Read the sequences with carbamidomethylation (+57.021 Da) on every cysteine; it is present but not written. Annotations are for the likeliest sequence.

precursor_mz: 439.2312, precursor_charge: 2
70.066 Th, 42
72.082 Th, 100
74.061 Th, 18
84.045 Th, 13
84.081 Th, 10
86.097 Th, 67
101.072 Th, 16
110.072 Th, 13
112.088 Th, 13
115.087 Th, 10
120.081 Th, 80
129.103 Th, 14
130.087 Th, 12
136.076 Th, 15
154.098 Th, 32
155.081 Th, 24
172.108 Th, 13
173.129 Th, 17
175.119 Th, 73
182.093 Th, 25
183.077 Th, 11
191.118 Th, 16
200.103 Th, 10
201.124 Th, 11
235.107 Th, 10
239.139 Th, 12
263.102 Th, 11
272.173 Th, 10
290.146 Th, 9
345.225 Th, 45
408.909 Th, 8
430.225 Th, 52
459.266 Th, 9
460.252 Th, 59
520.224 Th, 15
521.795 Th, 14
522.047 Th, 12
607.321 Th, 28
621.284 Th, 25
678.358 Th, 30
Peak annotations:
y1 +R 175.119
y3 +AV 345.225
y4 +D 460.252
y5 +F 607.321
y6 +A 678.358
b2 +QA 200.103
b2-H2O 182.093
b2-NH3 183.077
a1 101.072
a2 172.108
parent-H2O^2 430.225
int(FD-CO) 235.107
int(FD) 263.102
immonium V 72.082
immonium Q-NH3 84.045
immonium R-NH3 112.088
immonium F 120.081
ID: QAAFDAVR (confidence 99%)
Formula: C38H60N12O12
Monoisotopic mass: 876.4454 Da
Mass error: +2.8 ppm
Explained intensity: 59%
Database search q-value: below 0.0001
Species: Frankia alni
Neutral mass: 876.448 Da

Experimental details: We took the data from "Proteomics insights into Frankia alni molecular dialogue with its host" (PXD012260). Sample source (organism): Frankia alni ACN14a. Recorded for this sample: strain: ACN14a. Enzymatic digestion was performed using trypsin. MS instrument: Q Exactive.